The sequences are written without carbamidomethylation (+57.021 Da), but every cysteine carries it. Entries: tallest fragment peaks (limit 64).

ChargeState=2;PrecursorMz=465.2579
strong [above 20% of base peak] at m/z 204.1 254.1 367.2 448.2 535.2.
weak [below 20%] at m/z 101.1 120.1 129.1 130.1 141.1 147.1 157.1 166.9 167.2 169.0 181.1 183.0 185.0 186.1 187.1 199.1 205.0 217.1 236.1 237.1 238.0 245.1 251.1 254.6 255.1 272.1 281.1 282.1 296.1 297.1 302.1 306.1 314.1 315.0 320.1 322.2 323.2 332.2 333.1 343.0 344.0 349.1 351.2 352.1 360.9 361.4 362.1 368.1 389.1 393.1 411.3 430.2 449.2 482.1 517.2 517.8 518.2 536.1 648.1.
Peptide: AN(-17.03)LLSPFGK
Confidence in the match: possible
Observed mass: 928.501 Da
Fragment assignments:
* 120.1 = F immonium
* 129.1 = y1-H2O+
* 141.1 = a2+
* 147.1 = y1+
* 169.0 = b2+
* 204.1 = y2+
* 254.1 = a3+
* 282.1 = b3+
* 351.2 = y3+
* 352.1 = y3+ 13C
* 367.2 = a4+
* 448.2 = y4+
* 449.2 = y4+ 13C
* 517.2 = y5-H2O+
* 535.2 = y5+
* 536.1 = y5+ 13C

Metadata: Digestion: trypsin. The experiment used HCD for fragmentation. Expect fragment mass errors of up to 0.5 m/z.